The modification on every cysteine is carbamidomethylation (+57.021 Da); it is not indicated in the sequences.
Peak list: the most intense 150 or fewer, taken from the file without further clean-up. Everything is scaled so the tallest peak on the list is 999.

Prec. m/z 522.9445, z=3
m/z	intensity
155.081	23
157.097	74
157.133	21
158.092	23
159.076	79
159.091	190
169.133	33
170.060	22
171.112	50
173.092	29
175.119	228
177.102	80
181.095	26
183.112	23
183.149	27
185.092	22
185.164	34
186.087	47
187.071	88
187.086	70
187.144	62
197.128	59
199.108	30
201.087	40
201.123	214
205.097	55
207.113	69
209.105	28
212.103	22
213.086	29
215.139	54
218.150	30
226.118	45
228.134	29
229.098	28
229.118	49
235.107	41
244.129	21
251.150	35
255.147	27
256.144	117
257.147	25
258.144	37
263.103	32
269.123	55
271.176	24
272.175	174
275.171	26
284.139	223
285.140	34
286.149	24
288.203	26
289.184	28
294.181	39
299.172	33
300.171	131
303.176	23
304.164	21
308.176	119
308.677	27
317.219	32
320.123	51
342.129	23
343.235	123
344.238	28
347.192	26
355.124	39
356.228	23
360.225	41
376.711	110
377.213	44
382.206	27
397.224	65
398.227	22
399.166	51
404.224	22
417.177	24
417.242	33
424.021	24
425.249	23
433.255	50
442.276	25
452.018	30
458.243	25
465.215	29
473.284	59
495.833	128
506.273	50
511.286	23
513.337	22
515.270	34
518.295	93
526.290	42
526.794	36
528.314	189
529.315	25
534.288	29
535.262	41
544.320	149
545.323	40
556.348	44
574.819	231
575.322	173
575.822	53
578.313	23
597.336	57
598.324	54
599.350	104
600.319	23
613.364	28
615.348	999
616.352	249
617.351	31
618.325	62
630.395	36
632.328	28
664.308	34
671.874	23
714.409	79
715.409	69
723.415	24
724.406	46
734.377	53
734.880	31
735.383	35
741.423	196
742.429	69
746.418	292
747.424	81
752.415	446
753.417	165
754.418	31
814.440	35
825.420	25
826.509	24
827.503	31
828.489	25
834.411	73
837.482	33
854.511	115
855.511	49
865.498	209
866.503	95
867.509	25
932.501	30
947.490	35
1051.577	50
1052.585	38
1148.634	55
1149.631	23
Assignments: 175.12 y1+ +R; 288.20 y2+ +I; 473.28 y4+ +GQ; 544.32 y5+ +A; 752.42 y7+ +HA; 376.71 y7++; 865.50 y8+ +L; 433.26 y8++; 1051.58 y9+ +W; 526.29 y9++; 1148.63 y10+ +P; 574.82 y10++; 632.33 y11++ +D; 734.38 y13++ +GF; 157.10 b2+ +VG; 304.16 b3+ +F; 158.09 y1-NH3+; 271.18 y2-NH3+; 598.32 y6-NH3+; 299.17 int. GQI; 320.12 int. GFD; 397.22 int. PWL; 399.17 int. DPW; 417.18 int. GFDP; 159.09 W immonium; 377.21 y7++ isotope; 398.23 int. PWL isotope; 526.79 y9++ isotope; 545.32 y5+ isotope; 575.32 y10++ isotope; 575.82 y10++ 2nd isotope; 734.88 y13++ isotope; 735.38 y13++ 2nd isotope; 753.42 y7+ isotope; 754.42 y7+ 2nd isotope; 866.50 y8+ isotope; 867.51 y8+ 2nd isotope; 1052.59 y9+ isotope; 1149.63 y10+ isotope
Call: VGFDPWLHAAGQIR (confidence 0.99)
PTMs: none | Theoretical neutral mass: 1565.8103 Da | Precursor mass error: +0.9 ppm | Matched intensity: 31% | Bond coverage: 11 of 13 | Protein: Metallopeptidase, family M24 (SPO2857, Q5LPJ1) | Protein's organism: Ruegeria pomeroyi | Neutral mass: 1565.812 Da | Order not fixed by the main ion series: H8-A9, G11-Q12
Probably mixed in: KNLSLGQLVPTLER/3 at m/z 523.31, with 356.23 b3+; 417.24 y3+; 518.30 y4+; 556.35 b5+; 613.36 b6+; 615.35 y5+; 714.41 y6+; 741.42 b7+; 827.50 y7+; 854.51 b8+

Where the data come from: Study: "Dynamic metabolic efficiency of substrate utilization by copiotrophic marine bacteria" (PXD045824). Organisms in this study: Alteromonas macleodii and Ruegeria pomeroyi DSS-3. Conditions of this sample: strain: DSS-3; material: cells; medium: glucose + acetate. Proteins were subjected to digestion with trypsin. The experiment used Orbitrap Fusion as its mass spectrometer.